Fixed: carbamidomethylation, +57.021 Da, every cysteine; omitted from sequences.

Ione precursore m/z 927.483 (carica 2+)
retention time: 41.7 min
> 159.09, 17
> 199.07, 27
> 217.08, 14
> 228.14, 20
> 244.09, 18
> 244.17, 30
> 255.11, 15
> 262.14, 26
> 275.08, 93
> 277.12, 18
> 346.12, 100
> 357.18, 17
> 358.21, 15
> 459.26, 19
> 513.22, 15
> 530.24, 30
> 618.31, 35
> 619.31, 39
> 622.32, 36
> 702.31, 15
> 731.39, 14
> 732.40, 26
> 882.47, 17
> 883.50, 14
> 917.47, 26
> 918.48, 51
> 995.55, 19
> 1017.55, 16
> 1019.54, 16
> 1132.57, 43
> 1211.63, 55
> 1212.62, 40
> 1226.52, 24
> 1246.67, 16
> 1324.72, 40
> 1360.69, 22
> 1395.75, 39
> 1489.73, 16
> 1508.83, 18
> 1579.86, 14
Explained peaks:
244.17	y2
358.21	y3
459.26	y4
622.32	y5
882.47	y7
995.55	y8
1211.63	y10
1324.72	y11
1395.75	y12
1508.83	y13
1579.86	y14
275.08	b2
346.12	b3
530.24	b5
513.22	b5-NH3
918.48	precursor-H2O(2+)
199.07	internal SE-H2O
217.08	internal SE
Peptide candidates:
1) NCALALSEIFIYTNPK	0.99
Modifications: only the fixed ones
Theoretical neutral mass: 1852.9393 Da
Matched intensity: 56%
Order not shown by the fragments: N1-C2, S7-E8, F10-I11, P15-K16

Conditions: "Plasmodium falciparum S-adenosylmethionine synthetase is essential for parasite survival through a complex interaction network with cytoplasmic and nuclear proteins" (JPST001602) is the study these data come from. Sample details: organism: Plasmodium falciparum; strain: NF54; extract: streptavidin pull-down of biotinylated proteins; method: nanoLC-MS/MS Orbitrap Exploris 480 DDA positive mode. The protease here was trypsin. Fragmentation | HCD.